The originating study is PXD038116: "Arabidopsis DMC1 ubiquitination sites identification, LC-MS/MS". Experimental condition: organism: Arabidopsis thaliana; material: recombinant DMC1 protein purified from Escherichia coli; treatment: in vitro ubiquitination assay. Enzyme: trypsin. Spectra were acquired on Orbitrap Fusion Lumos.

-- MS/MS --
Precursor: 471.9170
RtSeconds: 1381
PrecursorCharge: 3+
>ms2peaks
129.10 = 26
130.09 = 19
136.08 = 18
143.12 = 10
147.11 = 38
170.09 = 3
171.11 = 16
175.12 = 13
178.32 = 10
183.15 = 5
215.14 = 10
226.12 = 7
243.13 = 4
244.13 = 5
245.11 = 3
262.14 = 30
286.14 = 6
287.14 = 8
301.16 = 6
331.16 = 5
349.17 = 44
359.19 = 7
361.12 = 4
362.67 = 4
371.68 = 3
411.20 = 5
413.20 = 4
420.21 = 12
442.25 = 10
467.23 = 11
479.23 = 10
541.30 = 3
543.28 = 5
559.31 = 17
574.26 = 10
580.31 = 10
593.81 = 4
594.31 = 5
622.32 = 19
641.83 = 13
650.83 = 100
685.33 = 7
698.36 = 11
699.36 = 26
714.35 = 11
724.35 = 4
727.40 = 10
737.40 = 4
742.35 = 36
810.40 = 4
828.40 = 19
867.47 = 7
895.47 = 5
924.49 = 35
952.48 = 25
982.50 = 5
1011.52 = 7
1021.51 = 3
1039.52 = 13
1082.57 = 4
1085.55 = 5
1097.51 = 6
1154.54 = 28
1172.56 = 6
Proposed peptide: IGGTSDRPAPISDK
Chance of being right: 99%
PTMs: none
Precursor error: +2.3 ppm
Share of listed intensity explained: 54%
Precursor neutral mass: 1412.729 Da
Stretches of unproven order: S5-D6, P8-A9
Peak annotations: 129.10: y1-H2O, 130.09: y1-NH3, 143.12: a2, 147.11: y1, 171.11: b2, 244.13: y2-H2O, 245.11: y2-NH3, 262.14: y2, 331.16: y3-H2O, 349.17: y3, 413.20: int PISD, 442.25: y8++, 541.30: y5-H2O, 543.28: y10++, 559.31: y5, 593.81: y11++, 594.31: y11++ iso1, 622.32: y12++, 641.83: y13-H2O++, 650.83: y13++, 727.40: y7, 924.49: a10, 952.48: b10